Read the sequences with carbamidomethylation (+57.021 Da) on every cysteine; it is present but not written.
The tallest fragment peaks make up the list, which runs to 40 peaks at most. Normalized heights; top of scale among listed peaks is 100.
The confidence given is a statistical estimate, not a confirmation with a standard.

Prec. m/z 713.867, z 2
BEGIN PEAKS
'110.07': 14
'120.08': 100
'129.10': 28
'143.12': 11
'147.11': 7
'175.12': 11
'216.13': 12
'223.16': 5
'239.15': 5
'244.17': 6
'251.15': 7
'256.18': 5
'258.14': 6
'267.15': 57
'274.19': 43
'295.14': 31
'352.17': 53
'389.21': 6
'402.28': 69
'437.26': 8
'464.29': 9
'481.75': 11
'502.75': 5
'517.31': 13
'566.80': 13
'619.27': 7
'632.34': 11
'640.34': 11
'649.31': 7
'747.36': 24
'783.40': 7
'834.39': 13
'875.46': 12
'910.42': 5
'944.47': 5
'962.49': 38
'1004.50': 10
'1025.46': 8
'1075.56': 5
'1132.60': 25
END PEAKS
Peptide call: FFGLSKDDDVRK
ID confidence: confident, 99%
Elemental formula: C64H99N17O20
Monoisotopic mass: 1425.7252 Da
Species: Neurospora crassa
Precursor neutral mass: 1425.719 Da
Ions assigned: 147.11 y(1)+, 402.28 y(3)+, 517.31 y(4)+, 632.34 y(5)+, 747.36 y(6)+, 875.46 y(7)+, 962.49 y(8)+, 481.75 y(8)++, 1132.60 y(10)+, 566.80 y(10)++, 640.34 y(11)++, 295.14 b(2)+, 352.17 b(3)+, 1025.46 b(9)+, 129.10 y(1)-H2O+, 267.15 a(2)+, 216.13 int. SK, 256.18 int. VR, 258.14 int. GLS, 120.08 imm(F)

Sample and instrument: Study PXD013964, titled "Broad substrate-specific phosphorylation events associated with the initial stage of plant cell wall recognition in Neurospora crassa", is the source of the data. The biological source of the sample is Neurospora crassa. Conditions of this sample: strain: FGSC 2489; genotype: wild type; medium: Vogel's salts, pre-grown on 2% sucrose; treatment: D-galacturonic acid + L-rhamnose; dose: 1 mM each; time: 2 minute. Proteolytic enzyme: trypsin. Analysis was carried out on Q Exactive.